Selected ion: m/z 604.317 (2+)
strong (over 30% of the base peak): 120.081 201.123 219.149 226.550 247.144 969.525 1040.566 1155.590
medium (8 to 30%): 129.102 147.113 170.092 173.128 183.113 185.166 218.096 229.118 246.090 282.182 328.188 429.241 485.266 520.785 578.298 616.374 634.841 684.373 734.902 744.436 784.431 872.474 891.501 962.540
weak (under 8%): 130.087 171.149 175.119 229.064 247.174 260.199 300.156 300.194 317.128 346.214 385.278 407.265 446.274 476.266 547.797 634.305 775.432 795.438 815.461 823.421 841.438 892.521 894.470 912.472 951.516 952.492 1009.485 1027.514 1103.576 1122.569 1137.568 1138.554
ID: NMAFQGITAVR (prob. 99%)
Modifications: none | Formula: C52H86N16O15S | Monoisotopic mass: 1206.6179 Da | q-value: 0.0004 | Protein match: leucine--tRNA ligase (FOMPIDRAFT_1054942, S8EYC5) | Location: 353-363 | Measured neutral mass: 1206.619 Da | Residues whose order the peaks leave open: N1-M2, G6-I7, T8-V10
Marked peaks: {"immonium F": 120.08, "y1": 175.12, "a2": 218.10, "b2-NH3": 229.06, "b2": 246.09, "b3": 317.13, "y4-NH3": 429.24, "y4": 446.27, "y6": 616.37, "y7": 744.44, "y8": 891.50, "y9": 962.54}

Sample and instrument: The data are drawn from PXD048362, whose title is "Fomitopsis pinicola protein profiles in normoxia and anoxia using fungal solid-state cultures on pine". The specimen is from Fomitopsis pinicola. Proteolysis was carried out with trypsin. The instrument used was Orbitrap Exploris 480.